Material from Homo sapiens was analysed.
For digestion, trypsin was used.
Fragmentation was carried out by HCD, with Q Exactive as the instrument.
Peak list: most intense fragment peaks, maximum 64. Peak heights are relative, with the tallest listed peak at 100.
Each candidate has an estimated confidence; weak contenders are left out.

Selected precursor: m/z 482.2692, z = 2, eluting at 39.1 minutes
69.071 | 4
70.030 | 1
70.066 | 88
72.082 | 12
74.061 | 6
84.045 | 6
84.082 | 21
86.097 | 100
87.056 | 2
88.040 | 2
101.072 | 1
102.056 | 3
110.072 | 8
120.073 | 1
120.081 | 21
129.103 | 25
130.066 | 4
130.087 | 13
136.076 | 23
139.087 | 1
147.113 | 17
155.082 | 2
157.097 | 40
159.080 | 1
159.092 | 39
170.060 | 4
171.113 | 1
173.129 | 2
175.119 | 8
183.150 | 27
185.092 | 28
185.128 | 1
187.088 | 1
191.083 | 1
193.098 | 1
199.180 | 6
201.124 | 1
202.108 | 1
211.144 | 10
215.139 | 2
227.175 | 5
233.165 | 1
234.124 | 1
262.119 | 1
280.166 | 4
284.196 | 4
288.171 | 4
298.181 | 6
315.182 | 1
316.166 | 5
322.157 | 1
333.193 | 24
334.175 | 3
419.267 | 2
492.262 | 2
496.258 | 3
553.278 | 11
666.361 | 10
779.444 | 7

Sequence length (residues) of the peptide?
8 residues in total.

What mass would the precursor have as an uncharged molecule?
With 1.00728 as the proton mass, (m/z − 1.00728) × 2 = 962.524 Da.

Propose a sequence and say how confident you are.
SPILGYWK (99%)

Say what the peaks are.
{"imm(P)": 70.07, "imm(K-NH3)": 84.08, "imm(L/I)": 86.10, "y(1)-H2O": 129.10, "y(1)-NH3": 130.09, "imm(Y)": 136.08, "y(1)": 147.11, "a(2)": 157.10, "imm(W)": 159.09, "internal-LG": 171.11, "internal-PI-CO": 183.15, "b(2)": 185.09, "internal-IL-CO": 199.18, "internal-PI": 211.14, "internal-IL": 227.18, "b(3)-H2O": 280.17, "internal-ILG": 284.20, "y(2)-H2O": 315.18, "y(2)-NH3": 316.17, "y(2)": 333.19, "internal-LGY": 334.18, "y(3)": 496.26, "y(4)": 553.28, "y(5)": 666.36, "y(6)": 779.44}